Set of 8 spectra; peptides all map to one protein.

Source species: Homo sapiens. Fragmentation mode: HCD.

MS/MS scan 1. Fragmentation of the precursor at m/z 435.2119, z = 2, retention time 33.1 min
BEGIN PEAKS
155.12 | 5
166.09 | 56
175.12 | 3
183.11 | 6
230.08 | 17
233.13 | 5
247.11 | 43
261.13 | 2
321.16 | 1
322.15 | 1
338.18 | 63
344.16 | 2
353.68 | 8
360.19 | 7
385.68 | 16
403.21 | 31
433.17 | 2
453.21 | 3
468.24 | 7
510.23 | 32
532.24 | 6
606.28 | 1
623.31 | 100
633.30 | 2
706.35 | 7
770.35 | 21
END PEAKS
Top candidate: VM[Oxidation]LGDYR (0.99)
Assignments: 175.12 (y1); 183.11 (b2-CH4SO); 233.13 (M[Oxidation]L-CO internal); 247.11 (b2); 261.13 (M[Oxidation]L internal); 321.16 (y2-NH3); 338.18 (y2); 353.68 (y6-CH4SO^2); 360.19 (b3); 385.68 (y6^2); 403.21 (prec-CH4SO^2); 433.17 (M[Oxidation]LGD internal); 453.21 (y3); 468.24 (b5-CH4SO); 510.23 (y4); 532.24 (b5); 606.28 (y5-NH3); 623.31 (y5); 706.35 (y6-CH4SO); 770.35 (y6)

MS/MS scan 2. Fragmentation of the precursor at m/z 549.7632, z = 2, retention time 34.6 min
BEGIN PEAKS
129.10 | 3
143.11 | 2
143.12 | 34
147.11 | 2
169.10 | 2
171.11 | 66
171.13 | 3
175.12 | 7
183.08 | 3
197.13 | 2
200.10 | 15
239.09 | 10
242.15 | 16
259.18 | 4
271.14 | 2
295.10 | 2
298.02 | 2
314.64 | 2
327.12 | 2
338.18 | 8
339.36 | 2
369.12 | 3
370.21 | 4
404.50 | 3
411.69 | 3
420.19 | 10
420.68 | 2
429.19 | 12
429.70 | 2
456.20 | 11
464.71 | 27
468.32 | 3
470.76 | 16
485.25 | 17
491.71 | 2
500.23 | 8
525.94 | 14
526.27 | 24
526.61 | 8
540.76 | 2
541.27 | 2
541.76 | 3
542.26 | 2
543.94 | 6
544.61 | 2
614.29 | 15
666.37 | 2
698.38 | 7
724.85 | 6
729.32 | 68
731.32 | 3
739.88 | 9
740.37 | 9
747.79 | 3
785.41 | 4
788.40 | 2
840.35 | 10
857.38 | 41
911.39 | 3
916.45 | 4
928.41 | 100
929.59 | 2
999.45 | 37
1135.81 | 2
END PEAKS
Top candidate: VAAQDEFYR (0.99)
Assignments: 143.12 (a2); 171.11 (b2); 175.12 (y1); 200.10 (AQ internal); 242.15 (b3); 271.14 (AAQ internal); 338.18 (y2); 370.21 (b4); 420.19 (y6-H2O^2); 420.68 (y6-NH3^2); 429.19 (y6^2); 456.20 (y7-NH3^2); 464.71 (y7^2); 485.25 (y3); 491.71 (y8-NH3^2); 500.23 (y8^2); 540.76 (prec-H2O^2); 541.27 (prec-H2O^2+i); 541.76 (prec-H2O^2+2i); 614.29 (y4); 729.32 (y5); 840.35 (y6-NH3); 857.38 (y6); 911.39 (y7-NH3); 928.41 (y7); 999.45 (y8)

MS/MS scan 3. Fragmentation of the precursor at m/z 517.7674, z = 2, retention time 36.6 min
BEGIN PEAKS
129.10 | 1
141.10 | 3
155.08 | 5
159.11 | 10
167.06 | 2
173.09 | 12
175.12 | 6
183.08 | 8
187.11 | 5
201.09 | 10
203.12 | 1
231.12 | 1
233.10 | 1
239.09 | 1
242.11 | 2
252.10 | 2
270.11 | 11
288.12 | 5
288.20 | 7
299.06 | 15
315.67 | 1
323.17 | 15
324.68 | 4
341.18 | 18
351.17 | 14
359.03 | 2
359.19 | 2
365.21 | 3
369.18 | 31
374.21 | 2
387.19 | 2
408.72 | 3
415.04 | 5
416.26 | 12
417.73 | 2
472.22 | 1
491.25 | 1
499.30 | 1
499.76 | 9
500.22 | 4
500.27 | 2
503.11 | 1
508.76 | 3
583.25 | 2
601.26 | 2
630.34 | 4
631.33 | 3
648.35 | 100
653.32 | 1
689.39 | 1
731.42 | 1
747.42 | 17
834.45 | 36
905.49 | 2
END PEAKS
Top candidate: EASVMTQLR (0.99)
Assignments: 159.11 (SV-CO internal); 173.09 (a2); 175.12 (y1); 183.08 (b2-H2O); 187.11 (SV internal); 201.09 (b2); 203.12 (VM-CO internal); 231.12 (VM internal); 233.10 (MT internal); 270.11 (b3-H2O); 288.12 (b3); 288.20 (y2); 315.67 (y5-H2O^2); 324.68 (y5^2); 359.19 (a4); 365.21 (y6-H2O^2); 369.18 (b4-H2O); 374.21 (y6^2); 387.19 (b4); 408.72 (y7-H2O^2); 416.26 (y3); 417.73 (y7^2); 499.30 (y4-H2O); 500.22 (b5-H2O); 508.76 (prec-H2O^2); 601.26 (b6-H2O); 630.34 (y5-H2O); 631.33 (y5-NH3); 648.35 (y5); 747.42 (y6); 834.45 (y7); 905.49 (y8)

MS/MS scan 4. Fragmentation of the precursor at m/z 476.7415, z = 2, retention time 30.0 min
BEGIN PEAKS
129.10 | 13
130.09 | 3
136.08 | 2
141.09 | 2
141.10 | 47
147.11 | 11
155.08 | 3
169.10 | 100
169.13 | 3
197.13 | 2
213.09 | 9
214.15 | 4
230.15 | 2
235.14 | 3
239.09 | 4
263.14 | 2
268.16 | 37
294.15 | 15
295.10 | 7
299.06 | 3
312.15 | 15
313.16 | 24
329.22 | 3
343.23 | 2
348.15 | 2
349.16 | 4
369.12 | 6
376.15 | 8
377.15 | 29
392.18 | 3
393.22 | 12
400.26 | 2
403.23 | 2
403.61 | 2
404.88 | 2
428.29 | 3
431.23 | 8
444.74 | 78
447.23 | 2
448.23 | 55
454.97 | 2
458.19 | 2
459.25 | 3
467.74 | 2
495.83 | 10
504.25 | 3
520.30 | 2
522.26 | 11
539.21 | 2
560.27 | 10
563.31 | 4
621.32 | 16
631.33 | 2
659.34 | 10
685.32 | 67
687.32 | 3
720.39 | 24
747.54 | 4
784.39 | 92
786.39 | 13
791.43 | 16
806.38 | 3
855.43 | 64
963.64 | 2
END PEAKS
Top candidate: PAVYEVM[Oxidation]K (0.99)
Assignments: 129.10 (y1-H2O); 130.09 (y1-NH3); 136.08 (imm. Y); 141.10 (a2); 147.11 (y1); 169.10 (b2); 230.15 (y2-CH4SO); 235.14 (VY-CO internal); 263.14 (VY internal); 268.16 (b3); 294.15 (y2); 329.22 (y3-CH4SO); 376.15 (EVM[Oxidation] internal); 392.18 (VYE internal); 393.22 (y3); 403.23 (a4); 431.23 (b4); 444.74 (prec-CH4SO^2); 467.74 (prec-H2O^2); 504.25 (y4-H2O); 522.26 (y4); 539.21 (YEVM[Oxidation] internal); 560.27 (b5); 621.32 (y5-CH4SO); 659.34 (b6); 685.32 (y5); 720.39 (y6-CH4SO); 784.39 (y6); 791.43 (y7-CH4SO); 806.38 (b7); 855.43 (y7)

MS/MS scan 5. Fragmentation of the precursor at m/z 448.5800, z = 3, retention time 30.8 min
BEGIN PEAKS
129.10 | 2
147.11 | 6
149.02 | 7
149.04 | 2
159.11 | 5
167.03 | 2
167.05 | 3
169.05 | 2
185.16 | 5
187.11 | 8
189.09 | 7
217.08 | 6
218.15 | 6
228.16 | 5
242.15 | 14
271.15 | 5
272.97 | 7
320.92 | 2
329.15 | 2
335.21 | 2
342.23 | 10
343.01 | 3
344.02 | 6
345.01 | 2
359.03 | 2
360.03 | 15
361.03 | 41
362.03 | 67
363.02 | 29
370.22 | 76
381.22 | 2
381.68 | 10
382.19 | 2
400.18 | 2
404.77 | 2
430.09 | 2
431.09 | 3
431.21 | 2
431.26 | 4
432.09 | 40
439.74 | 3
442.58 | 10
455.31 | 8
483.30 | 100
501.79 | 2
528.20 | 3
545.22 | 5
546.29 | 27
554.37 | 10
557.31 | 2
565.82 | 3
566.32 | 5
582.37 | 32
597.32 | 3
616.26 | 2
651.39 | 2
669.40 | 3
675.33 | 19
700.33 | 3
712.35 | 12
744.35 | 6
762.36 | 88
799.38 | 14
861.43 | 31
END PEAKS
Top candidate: RNVLVSEDNVAK (0.99)
Assignments: 129.10 (y1-H2O); 147.11 (y1); 159.11 (y3^2); 187.11 (VS internal); 189.09 (SE-CO internal); 217.08 (SE internal); 218.15 (y2); 242.15 (b4^2); 271.15 (b2); 329.15 (DNV internal); 335.21 (b6^2); 342.23 (a3); 370.22 (b3); 381.68 (y7^2); 400.18 (DNVA internal); 431.26 (y4); 442.58 (prec-H2O^3); 455.31 (a4); 483.30 (b4); 546.29 (y5); 554.37 (a5); 582.37 (b5); 651.39 (b6-H2O); 669.40 (b6); 675.33 (y6); 744.35 (y7-H2O); 762.36 (y7); 861.43 (y8)

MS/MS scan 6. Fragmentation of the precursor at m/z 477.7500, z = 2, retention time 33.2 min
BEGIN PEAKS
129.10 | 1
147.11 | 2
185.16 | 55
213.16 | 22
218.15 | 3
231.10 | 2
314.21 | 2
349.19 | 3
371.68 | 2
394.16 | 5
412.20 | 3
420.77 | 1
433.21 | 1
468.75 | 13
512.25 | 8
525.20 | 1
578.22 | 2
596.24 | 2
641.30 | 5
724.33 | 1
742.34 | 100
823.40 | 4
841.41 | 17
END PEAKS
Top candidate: IVTEYMAK (0.99)
Assignments: 129.10 (y1-H2O); 147.11 (y1); 185.16 (a2); 213.16 (b2); 218.15 (y2); 231.10 (TE internal); 314.21 (b3); 349.19 (y3); 371.68 (y6^2); 394.16 (TEY internal); 412.20 (y7-H2O^2); 468.75 (prec-H2O^2); 512.25 (y4); 525.20 (TEYM internal); 641.30 (y5); 724.33 (y6-H2O); 742.34 (y6); 823.40 (y7-H2O); 841.41 (y7)

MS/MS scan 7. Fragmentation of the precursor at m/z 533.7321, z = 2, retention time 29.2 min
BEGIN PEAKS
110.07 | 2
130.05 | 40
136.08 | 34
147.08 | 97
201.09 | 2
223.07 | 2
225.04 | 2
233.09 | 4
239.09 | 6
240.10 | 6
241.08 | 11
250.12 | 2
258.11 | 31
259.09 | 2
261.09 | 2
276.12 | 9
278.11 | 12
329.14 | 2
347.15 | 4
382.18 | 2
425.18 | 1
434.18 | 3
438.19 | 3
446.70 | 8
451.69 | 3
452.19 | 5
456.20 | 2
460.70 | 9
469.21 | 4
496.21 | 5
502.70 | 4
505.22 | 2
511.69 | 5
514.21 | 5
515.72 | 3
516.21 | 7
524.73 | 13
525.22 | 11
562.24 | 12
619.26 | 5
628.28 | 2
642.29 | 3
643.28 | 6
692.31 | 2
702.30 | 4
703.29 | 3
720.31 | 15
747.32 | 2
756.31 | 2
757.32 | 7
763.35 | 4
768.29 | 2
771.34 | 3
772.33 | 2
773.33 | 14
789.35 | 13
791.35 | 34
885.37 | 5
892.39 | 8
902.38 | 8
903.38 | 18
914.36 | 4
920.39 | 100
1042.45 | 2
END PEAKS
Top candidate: YNFHGTAEQ (0.99)
Assignments: 110.07 (imm. H); 130.05 (y1-NH3); 136.08 (imm. Y); 147.08 (y1); 201.09 (AE internal); 250.12 (a2); 258.11 (y2-H2O); 259.09 (y2-NH3); 261.09 (b2-NH3); 276.12 (y2); 278.11 (b2); 329.14 (y3-H2O); 347.15 (y3); 425.18 (b3); 451.69 (b8-H2O^2); 452.19 (b8-NH3^2); 456.20 (NFHG internal); 460.70 (b8^2); 505.22 (y5); 524.73 (prec-H2O^2); 525.22 (prec-NH3^2); 562.24 (b4); 619.26 (b5); 642.29 (y6); 702.30 (b6-H2O); 720.31 (b6); 763.35 (a7); 771.34 (y7-H2O); 772.33 (y7-NH3); 773.33 (b7-H2O); 789.35 (y7); 791.35 (b7); 892.39 (a8); 902.38 (b8-H2O); 920.39 (b8)

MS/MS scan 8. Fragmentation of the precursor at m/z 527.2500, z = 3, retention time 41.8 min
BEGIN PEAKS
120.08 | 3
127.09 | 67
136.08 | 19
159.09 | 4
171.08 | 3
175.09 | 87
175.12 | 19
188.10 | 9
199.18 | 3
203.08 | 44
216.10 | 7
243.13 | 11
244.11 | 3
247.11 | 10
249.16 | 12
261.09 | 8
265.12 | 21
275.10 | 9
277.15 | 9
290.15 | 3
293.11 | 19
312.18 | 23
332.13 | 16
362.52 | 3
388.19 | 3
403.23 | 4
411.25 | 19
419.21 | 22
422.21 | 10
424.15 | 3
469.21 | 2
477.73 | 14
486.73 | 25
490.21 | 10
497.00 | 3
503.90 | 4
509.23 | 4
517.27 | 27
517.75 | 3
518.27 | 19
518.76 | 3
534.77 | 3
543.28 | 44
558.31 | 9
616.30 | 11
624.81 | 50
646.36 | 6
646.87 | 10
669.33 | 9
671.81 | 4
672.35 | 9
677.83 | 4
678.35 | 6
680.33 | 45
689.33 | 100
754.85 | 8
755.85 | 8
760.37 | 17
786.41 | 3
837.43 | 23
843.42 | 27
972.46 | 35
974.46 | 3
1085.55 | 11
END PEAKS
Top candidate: AMEYLEGNNFVHR (0.99)
Assignments: 120.08 (imm. F); 136.08 (imm. Y); 175.09 (a2); 175.12 (y1); 203.08 (b2); 243.13 (LE internal); 249.16 (YL-CO internal); 261.09 (ME internal); 265.12 (EY-CO internal); 275.10 (EY-H2O internal); 277.15 (YL internal); 293.11 (EY internal); 312.18 (y2); 332.13 (b3); 411.25 (y3); 422.21 (y7^2); 424.15 (MEY internal); 477.73 (y8-H2O^2); 486.73 (y8^2); 534.77 (y9-NH3^2); 543.28 (y9^2); 558.31 (y4); 616.30 (y10-NH3^2); 624.81 (y10^2); 672.35 (y5); 680.33 (y11-H2O^2); 689.33 (y11^2); 754.85 (y12^2); 843.42 (y7); 972.46 (y8); 1085.55 (y9)

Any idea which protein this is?
Tyrosine-protein kinase CSK (CSK, P41240).

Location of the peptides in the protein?
YNFHGTAEQ (18-26), VAAQDEFYR (177-185), VMLGDYR (209-215), EASVMTQLR (236-244), IVTEYMAK (264-271), AMEYLEGNNFVHR (301-313), RNVLVSEDNVAK (318-329), PAVYEVMK (413-420).

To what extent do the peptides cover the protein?
Residues covered: 75; residues in the protein: 450; coverage: 17%.